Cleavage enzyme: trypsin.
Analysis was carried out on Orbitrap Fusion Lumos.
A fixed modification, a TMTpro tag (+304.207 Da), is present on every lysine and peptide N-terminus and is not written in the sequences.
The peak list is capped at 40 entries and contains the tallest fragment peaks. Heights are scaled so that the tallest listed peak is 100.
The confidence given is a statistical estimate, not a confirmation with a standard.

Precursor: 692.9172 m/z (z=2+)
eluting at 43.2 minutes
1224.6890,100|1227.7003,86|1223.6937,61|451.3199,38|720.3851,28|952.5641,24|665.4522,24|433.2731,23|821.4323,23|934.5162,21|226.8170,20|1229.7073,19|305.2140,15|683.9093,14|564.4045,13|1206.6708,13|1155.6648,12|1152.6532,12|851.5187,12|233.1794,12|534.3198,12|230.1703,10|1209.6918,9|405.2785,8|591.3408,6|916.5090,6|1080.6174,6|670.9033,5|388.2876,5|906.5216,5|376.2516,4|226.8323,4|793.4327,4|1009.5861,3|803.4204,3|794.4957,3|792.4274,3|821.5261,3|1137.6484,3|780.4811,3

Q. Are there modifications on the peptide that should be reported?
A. No, there is none to report.

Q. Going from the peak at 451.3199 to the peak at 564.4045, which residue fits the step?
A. Subtraction gives 113.0846, which matches the residue mass of leucine or isoleucine (L/I) (113.0841).

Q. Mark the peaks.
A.
tag ion	305.2140
a(1)	405.2785
b(1)	433.2731
y(1)	451.3199
b(2)	534.3198
y(2)	564.4045
b(3)	591.3408
y(3)	665.4522
p-H2O²⁺	683.9093
b(4)	720.3851
a(5)	793.4327
y(4)	794.4957
b(5)-H2O	803.4204
b(5)	821.4323
y(5)	851.5187
a(6)	906.5216
b(6)-H2O	916.5090
b(6)	934.5162
y(6)	952.5641

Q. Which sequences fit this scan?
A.
#1 QTGETLK - 99%

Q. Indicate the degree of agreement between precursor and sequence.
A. The mass error is -1.5 ppm, as the calculated m/z is 692.9182.

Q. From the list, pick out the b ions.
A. b1, b2, b3, b4, b5 and b6.